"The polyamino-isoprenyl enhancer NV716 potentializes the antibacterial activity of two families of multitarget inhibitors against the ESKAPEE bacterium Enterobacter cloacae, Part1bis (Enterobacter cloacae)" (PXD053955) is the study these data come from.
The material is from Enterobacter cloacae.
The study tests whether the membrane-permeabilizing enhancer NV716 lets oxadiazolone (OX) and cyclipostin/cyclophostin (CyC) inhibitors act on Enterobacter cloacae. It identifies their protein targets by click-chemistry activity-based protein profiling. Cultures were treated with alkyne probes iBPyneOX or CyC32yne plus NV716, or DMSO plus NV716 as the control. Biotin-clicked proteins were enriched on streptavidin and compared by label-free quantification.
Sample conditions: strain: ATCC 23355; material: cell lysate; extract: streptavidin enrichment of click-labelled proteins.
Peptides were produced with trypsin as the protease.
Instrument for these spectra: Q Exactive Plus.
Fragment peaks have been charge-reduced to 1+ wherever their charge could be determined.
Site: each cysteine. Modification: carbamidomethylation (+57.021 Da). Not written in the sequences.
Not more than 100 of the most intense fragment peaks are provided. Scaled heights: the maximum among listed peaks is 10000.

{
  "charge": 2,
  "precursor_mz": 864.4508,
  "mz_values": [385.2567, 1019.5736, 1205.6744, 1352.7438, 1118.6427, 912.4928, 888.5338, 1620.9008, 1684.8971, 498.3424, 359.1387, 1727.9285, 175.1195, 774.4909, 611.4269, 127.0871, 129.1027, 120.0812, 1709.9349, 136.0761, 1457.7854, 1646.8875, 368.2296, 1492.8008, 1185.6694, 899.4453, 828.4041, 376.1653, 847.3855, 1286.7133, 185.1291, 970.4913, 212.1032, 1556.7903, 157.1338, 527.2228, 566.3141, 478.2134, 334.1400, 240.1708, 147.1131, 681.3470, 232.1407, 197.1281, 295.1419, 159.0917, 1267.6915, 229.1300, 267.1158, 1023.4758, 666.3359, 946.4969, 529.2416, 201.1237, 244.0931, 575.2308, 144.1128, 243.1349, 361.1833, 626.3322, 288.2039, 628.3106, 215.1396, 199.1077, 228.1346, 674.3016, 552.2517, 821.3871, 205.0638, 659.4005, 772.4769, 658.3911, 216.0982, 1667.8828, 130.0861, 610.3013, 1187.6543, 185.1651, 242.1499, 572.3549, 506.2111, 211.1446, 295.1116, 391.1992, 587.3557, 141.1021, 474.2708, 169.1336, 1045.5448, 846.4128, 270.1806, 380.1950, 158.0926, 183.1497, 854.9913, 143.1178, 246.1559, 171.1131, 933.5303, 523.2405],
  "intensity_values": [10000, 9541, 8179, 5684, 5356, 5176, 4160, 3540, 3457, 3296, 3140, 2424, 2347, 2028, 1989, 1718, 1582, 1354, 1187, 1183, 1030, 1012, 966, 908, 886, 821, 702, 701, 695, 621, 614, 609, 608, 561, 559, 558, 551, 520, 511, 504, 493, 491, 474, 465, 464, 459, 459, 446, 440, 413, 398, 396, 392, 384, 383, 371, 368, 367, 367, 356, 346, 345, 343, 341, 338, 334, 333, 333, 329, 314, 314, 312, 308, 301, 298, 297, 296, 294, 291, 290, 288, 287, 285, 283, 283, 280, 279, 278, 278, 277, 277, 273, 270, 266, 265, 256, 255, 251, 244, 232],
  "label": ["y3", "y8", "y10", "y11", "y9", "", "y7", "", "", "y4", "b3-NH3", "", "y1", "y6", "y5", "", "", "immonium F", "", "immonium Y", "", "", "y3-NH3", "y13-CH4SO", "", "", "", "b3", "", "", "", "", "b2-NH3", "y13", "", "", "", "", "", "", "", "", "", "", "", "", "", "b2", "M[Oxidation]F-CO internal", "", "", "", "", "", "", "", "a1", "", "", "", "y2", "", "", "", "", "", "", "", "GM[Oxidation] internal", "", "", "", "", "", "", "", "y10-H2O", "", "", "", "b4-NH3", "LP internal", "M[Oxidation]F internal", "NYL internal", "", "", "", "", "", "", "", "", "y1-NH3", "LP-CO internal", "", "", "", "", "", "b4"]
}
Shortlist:
* K[Carbamyl]GM[Oxidation]FSVMNYLLPLR [probable, 90%]
Modified residues: carbamylation on K1 and oxidation on M3
Molecular formula: C78H126N20O20S2
Precursor error: -1.6 ppm
Explained intensity: 59%
Backbone bonds with an ion: 13 of 13